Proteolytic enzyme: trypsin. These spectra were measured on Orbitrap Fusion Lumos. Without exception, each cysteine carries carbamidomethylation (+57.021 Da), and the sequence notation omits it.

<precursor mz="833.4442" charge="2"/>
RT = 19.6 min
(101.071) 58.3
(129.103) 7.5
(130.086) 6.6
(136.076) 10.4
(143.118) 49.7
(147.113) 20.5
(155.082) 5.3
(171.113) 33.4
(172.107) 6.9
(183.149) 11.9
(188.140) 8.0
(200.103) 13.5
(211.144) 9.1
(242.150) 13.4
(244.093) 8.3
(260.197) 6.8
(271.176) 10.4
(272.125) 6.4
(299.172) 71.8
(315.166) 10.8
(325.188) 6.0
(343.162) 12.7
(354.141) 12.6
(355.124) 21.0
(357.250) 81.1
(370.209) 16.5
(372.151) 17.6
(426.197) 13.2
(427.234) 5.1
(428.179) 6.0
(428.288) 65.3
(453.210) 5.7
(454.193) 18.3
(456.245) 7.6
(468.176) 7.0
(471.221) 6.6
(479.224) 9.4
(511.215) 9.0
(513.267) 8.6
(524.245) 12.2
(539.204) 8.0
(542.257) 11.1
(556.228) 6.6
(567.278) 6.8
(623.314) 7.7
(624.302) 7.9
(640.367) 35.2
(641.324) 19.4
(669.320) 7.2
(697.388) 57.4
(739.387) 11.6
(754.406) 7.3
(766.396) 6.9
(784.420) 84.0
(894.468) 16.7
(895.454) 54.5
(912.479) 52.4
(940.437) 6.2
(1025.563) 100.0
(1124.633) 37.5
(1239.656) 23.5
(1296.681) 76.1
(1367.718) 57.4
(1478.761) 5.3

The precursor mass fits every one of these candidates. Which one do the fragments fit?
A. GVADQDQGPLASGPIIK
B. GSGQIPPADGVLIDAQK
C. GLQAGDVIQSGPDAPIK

The answer is C. Number of matched b and y ions: 4 for A, 1 for B and 20 for C.

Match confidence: 0.99
Fragment matches: Imm-Q = 101.071 | y1-H2O = 129.103 | y1-NH3 = 130.086 | a2 = 143.118 | y1 = 147.113 | internal-GP = 155.082 | b2 = 171.113 | internal-QA-CO = 172.107 | internal-PI-CO = 183.149 | internal-QA = 200.103 | internal-PI = 211.144 | internal-LQ = 242.150 | internal-AGD = 244.093 | y2 = 260.197 | a3 = 271.176 | internal-GDV = 272.125 | b3 = 299.172 | internal-AGDV = 343.162 | y3 = 357.250 | b4 = 370.209 | internal-QAGD = 372.151 | b5 = 427.234 | y4 = 428.288 | internal-DVIQ = 456.245 | b6-H2O = 524.245 | b6 = 542.257 | b7-H2O = 623.314 | b7-NH3 = 624.302 | y6 = 640.367 | b7 = 641.324 | y7 = 697.388 | y15-H2O²⁺ = 739.387 | b8 = 754.406 | y8 = 784.420 | y9-H2O = 894.468 | y9-NH3 = 895.454 | y9 = 912.479 | y10 = 1025.563 | y11 = 1124.633 | y12 = 1239.656 | y13 = 1296.681 | y14 = 1367.718 | y15-NH3 = 1478.761